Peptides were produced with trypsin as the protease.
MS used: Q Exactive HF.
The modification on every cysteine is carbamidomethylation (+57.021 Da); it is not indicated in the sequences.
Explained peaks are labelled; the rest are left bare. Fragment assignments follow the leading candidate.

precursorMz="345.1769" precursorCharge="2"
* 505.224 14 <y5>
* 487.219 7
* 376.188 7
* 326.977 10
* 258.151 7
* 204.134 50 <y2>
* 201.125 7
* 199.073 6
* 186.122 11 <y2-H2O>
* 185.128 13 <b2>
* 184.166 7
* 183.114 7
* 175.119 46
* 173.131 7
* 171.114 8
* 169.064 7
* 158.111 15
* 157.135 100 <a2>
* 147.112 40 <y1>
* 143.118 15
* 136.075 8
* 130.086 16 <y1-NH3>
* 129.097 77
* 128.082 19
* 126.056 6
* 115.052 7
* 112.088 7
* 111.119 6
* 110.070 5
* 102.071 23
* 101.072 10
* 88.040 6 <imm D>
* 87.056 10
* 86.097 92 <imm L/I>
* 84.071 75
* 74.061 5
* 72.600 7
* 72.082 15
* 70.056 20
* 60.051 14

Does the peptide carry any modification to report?
None to report.

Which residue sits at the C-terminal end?
Lysine [K].

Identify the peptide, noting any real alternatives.
AIEGDGK 95%

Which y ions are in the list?
y1, y2 and y5.